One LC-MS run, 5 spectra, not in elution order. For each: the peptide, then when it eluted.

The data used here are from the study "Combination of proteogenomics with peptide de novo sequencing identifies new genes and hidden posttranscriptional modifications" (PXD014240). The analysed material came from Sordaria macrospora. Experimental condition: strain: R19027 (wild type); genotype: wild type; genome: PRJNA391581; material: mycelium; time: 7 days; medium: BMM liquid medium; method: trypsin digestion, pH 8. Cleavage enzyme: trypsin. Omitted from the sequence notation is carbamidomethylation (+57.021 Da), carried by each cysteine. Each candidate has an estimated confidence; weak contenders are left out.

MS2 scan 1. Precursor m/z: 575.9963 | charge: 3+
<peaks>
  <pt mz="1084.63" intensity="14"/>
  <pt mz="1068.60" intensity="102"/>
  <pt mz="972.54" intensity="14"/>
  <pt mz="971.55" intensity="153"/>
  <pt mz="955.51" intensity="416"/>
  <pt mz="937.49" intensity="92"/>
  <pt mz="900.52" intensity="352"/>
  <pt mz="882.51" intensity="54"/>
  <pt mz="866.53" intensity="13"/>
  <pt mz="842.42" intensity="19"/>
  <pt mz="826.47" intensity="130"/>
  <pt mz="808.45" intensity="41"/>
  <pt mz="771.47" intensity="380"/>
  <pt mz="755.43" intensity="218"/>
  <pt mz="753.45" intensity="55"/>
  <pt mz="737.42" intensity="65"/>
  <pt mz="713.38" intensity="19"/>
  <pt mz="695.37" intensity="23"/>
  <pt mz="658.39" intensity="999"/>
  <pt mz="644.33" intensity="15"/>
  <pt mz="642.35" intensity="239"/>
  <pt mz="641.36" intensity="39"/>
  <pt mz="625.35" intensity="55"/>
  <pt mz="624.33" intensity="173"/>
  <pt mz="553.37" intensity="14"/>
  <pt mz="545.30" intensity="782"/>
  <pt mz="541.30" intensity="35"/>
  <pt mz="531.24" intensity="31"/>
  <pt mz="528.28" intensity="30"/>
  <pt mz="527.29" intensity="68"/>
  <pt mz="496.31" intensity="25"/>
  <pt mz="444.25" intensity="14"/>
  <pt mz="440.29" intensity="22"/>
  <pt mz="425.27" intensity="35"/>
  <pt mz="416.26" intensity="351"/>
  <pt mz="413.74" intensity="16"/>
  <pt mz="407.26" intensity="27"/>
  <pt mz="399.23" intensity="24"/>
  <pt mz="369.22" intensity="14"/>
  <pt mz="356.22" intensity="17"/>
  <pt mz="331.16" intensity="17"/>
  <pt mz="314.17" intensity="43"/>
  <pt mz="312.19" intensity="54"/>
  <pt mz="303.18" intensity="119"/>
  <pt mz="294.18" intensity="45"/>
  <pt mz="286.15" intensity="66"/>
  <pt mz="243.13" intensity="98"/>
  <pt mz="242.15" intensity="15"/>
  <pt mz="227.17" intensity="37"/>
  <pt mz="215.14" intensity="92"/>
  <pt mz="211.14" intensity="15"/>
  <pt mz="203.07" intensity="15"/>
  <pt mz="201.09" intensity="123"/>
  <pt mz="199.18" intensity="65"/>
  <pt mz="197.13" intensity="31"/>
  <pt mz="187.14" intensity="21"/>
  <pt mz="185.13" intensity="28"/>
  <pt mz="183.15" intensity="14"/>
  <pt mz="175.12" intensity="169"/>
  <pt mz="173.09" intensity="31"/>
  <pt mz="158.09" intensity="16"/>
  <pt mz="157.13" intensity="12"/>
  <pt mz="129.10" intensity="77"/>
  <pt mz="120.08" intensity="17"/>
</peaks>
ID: SDKPLTIAEILELQR
ID confidence: 99%
Lower-ranked matches: -
Explained peaks: 157.13 is internal-IA-CO, 158.09 is y1-NH3, 173.09 is internal-AE-CO, 175.12 is y1, 183.15 is internal-PL-CO, 185.13 is internal-IA, 187.14 is internal-LT-CO, 197.13 is internal-LT-H2O, 199.18 is internal-IL-CO, 201.09 is internal-AE, 203.07 is b2, 211.14 is internal-PL, 215.14 is internal-LT, 227.17 is internal-IL, 242.15 is internal-LQ, 243.13 is internal-EI, 286.15 is y2-NH3, 294.18 is internal-PLT-H2O, 303.18 is y2, 312.19 is internal-PLT, 314.17 is internal-IAE, 331.16 is b3, 356.22 is internal-EIL, 369.22 is b7-H2O 2+, 399.23 is y3-NH3, 413.74 is b8 2+, 416.26 is y3, 425.27 is internal-PLTI, 440.29 is internal-KPLT, 496.31 is internal-PLTIA, 527.29 is y4-H2O, 528.28 is y4-NH3, 541.30 is b5, 545.30 is y4, 624.33 is b6-H2O, 625.35 is internal-PLTIAE, 641.36 is y5-NH3, 642.35 is b6, 658.39 is y5, 737.42 is b7-H2O, 755.43 is b7, 771.47 is y6, 808.45 is b8-H2O, 826.47 is b8, 882.51 is y7-H2O, 900.52 is y7, 937.49 is b9-H2O, 955.51 is b9, 971.55 is y8, 1068.60 is b10, 1084.63 is y9
Retention time: 73.2 min

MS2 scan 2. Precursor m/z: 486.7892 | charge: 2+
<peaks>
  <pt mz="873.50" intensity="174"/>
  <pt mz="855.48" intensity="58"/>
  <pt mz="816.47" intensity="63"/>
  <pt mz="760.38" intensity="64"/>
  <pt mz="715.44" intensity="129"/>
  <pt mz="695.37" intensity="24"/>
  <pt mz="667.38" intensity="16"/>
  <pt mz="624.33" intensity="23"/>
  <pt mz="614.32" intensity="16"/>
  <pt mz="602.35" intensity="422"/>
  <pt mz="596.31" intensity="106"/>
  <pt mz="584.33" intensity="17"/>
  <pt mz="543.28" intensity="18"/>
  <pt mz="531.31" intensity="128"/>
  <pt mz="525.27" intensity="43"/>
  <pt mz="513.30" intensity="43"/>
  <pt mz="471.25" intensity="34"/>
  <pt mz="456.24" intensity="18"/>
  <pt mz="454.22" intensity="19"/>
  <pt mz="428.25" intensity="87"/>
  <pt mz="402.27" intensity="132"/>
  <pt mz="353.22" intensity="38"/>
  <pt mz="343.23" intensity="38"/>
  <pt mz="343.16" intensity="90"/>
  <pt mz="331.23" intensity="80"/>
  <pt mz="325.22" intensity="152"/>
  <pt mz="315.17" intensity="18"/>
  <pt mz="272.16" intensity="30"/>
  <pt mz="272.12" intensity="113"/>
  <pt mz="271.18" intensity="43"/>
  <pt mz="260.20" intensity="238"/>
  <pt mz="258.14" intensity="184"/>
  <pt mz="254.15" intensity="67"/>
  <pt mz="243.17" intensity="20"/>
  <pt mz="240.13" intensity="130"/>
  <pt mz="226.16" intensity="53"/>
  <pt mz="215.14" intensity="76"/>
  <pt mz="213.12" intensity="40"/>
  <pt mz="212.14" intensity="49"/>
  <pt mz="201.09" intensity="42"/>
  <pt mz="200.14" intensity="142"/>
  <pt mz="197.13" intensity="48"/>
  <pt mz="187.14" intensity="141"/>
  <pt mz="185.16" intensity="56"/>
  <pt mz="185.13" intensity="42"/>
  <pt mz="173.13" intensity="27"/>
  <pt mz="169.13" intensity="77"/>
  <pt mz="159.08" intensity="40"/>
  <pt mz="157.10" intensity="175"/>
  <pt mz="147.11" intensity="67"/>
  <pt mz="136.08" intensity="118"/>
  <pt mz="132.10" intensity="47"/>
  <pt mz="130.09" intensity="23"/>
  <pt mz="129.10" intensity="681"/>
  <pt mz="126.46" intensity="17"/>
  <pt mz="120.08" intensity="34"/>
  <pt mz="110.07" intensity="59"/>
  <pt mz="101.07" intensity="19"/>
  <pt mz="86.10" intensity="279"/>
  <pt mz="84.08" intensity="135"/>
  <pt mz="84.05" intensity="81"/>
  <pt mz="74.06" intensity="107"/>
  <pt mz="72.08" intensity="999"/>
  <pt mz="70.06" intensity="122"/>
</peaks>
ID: VGTLAEAAKL
ID confidence: 99%
Lower-ranked matches: -
Explained peaks: 72.08 is immonium V, 74.06 is immonium T, 84.05 is immonium E-H2O, 84.08 is immonium K-NH3, 86.10 is immonium L/I, 129.10 is a2, 132.10 is y1, 157.10 is b2, 159.08 is internal-GT, 185.13 is internal-LA, 187.14 is internal-TL-CO, 197.13 is internal-TL-H2O, 200.14 is internal-AK, 201.09 is internal-AE, 215.14 is internal-TL, 240.13 is b3-H2O, 243.17 is y2-NH3, 254.15 is internal-GTL-H2O, 258.14 is b3, 260.20 is y2, 271.18 is internal-AAK, 272.12 is internal-AEA, 272.16 is internal-GTL, 331.23 is y3, 343.16 is internal-AEAA, 353.22 is b4-H2O, 402.27 is y4, 428.25 is y9-H2O 2+, 513.30 is y5-H2O, 531.31 is y5, 602.35 is y6, 624.33 is b7-H2O, 695.37 is b8-H2O, 715.44 is y7, 816.47 is y8, 873.50 is y9
Retention time: 37.4 min

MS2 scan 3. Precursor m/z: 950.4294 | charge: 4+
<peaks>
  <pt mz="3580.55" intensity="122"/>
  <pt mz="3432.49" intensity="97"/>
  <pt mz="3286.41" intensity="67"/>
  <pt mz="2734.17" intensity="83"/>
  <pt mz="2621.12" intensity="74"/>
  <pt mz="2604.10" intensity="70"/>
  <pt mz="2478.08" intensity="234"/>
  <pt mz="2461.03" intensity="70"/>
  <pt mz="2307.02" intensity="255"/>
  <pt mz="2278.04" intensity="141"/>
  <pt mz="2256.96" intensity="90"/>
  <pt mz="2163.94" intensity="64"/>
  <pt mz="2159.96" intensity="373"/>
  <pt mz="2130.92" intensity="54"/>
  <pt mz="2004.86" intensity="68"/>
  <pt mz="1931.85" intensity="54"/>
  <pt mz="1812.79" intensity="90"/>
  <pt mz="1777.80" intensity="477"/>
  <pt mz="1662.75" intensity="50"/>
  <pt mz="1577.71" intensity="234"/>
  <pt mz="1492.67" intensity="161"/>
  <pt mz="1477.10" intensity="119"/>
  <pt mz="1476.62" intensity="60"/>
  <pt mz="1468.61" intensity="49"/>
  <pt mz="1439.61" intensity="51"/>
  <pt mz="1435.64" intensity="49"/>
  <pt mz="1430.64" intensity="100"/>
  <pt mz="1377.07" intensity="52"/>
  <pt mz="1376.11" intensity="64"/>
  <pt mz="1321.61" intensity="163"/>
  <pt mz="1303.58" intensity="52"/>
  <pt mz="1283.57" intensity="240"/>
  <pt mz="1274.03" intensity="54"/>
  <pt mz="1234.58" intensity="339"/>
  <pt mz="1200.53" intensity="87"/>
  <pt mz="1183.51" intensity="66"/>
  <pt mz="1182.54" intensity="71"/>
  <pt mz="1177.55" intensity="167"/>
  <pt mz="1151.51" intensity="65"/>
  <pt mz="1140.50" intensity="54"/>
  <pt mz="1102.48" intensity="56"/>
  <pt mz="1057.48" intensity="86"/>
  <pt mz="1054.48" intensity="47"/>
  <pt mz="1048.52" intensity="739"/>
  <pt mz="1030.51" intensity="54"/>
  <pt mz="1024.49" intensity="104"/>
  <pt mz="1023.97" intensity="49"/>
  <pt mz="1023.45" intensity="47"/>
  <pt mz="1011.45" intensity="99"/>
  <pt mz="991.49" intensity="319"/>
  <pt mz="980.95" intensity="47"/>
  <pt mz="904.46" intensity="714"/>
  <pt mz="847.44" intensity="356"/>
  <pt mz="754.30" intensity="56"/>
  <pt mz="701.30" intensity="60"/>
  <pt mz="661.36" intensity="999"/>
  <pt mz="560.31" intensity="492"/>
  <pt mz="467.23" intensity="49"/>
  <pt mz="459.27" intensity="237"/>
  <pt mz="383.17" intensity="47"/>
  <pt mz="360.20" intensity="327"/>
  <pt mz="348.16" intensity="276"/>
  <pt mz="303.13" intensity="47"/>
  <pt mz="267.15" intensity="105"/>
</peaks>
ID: AEFFSGDFRPVGGASHDPGNNFGNSGEGSGWTTVQGR
ID confidence: 99%
Lower-ranked matches: -
Explained peaks: 348.16 is b3, 360.20 is y3, 383.17 is internal-PGNN, 459.27 is y4, 560.31 is y5, 661.36 is y6, 754.30 is b7, 847.44 is y7, 904.46 is y8, 991.49 is y9, 1011.45 is y20 2+, 1023.45 is b20 2+, 1030.51 is y10-H2O, 1048.52 is y10, 1057.48 is b9, 1177.55 is y11, 1182.54 is b23 2+, 1234.58 is y12, 1303.58 is y13-H2O, 1321.61 is y13, 1376.11 is b27 2+, 1435.64 is y14, 1439.61 is b29-NH3 2+, 1476.62 is b30 2+, 1492.67 is y15, 1662.75 is b16, 1777.80 is b17, 1812.79 is b36 2+, 1931.85 is b19, 2004.86 is y20-NH3, 2159.96 is b21, 2256.96 is y22-NH3, 2307.02 is b22, 2461.03 is b24-NH3, 2478.08 is b24, 2604.10 is b26-H2O, 2734.17 is b27-NH3, 3286.41 is y33-H2O, 3580.55 is y35-H2O
Retention time: 59.2 min

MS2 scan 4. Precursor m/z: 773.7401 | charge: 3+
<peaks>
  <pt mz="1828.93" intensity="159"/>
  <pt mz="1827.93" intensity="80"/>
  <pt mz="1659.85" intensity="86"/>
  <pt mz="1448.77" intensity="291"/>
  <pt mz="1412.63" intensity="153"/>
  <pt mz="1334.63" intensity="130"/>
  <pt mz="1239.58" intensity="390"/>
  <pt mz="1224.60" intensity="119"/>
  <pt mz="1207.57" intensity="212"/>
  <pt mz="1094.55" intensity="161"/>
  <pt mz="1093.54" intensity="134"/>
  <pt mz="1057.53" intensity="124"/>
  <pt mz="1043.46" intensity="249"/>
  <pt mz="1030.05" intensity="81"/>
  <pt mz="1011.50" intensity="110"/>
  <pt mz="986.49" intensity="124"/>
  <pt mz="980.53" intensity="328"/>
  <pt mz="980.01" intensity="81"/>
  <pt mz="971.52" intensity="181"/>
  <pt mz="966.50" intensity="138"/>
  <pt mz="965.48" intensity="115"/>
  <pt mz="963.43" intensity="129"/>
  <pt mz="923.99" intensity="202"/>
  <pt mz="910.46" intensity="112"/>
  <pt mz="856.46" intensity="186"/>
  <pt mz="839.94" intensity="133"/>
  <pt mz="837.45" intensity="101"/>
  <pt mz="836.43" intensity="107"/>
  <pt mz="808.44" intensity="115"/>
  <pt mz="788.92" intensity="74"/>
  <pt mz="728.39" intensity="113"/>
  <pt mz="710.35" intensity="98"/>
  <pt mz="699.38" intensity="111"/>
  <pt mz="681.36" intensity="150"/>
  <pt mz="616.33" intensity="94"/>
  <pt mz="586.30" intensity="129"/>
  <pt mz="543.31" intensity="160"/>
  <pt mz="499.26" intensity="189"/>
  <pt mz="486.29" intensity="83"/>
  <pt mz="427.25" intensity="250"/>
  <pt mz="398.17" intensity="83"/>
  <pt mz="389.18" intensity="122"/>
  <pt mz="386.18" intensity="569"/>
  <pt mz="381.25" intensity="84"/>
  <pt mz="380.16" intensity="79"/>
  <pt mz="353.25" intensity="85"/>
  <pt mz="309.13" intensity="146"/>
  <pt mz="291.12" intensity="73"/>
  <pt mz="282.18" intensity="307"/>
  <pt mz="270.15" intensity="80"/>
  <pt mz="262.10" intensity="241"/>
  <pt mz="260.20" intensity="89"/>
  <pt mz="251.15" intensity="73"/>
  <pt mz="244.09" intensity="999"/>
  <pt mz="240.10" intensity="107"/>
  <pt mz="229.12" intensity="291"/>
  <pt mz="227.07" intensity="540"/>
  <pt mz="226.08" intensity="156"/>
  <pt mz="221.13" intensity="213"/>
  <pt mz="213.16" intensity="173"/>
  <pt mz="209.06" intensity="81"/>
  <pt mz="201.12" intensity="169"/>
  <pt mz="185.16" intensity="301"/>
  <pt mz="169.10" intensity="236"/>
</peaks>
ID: TFHLSLHEQNKLQTPALVEN
ID confidence: 99%
Lower-ranked matches: -
Explained peaks: 221.13 is a2, 244.09 is y2-H2O, 262.10 is y2, 270.15 is internal-TPA, 282.18 is internal-PAL, 381.25 is internal-PALV, 386.18 is b3, 499.26 is b4, 586.30 is b5, 681.36 is b6-H2O, 699.38 is b6, 788.92 is b13 2+, 836.43 is b7, 965.48 is b8, 971.52 is b17-NH3 2+, 980.01 is b17 2+, 1093.54 is b9, 1207.57 is b10, 1448.77 is b12, 1659.85 is b14-H2O, 1827.93 is b16-H2O, 1828.93 is b16-NH3
Retention time: 49.5 min

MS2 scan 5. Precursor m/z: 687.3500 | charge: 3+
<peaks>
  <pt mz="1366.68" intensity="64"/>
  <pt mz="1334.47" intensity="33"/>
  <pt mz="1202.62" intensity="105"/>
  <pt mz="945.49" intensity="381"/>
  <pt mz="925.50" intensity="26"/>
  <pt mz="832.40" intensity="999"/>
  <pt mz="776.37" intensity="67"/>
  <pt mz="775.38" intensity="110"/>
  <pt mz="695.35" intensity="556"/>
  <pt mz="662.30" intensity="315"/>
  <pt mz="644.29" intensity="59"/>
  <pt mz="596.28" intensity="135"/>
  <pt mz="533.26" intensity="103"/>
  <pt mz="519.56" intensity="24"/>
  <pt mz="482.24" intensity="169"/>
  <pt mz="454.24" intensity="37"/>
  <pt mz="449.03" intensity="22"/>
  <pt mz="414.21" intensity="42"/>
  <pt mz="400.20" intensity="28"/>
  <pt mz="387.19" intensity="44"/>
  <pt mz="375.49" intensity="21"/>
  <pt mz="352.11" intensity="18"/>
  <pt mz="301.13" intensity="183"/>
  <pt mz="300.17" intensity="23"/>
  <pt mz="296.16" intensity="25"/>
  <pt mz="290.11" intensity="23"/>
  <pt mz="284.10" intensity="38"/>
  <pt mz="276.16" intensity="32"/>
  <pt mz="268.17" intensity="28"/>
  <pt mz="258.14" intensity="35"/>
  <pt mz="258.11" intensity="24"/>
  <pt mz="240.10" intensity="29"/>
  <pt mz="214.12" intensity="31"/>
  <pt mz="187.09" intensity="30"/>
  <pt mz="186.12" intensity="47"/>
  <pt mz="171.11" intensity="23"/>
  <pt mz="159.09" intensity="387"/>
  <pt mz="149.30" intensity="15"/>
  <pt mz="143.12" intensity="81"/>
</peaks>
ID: [-17.0265]-QAIWNVYGSILGIEQEEK
ID confidence: 99%
Lower-ranked matches: -
Explained peaks: 143.12 is internal-LG-CO, 159.09 is immonium W, 171.11 is internal-LG, 186.12 is internal-NV-CO, 214.12 is internal-NV, 258.14 is y2-H2O, 268.17 is a3, 276.16 is y2, 296.16 is b3, 300.17 is internal-IW, 301.13 is internal-WN, 387.19 is y3-H2O, 400.20 is internal-WNV, 414.21 is internal-IWN, 454.24 is a4, 482.24 is b4, 533.26 is y4, 596.28 is b5, 644.29 is y5-H2O, 662.30 is y5, 695.35 is b6, 775.38 is y6, 832.40 is y7, 945.49 is y8, 1202.62 is y11
Retention time: 116.6 min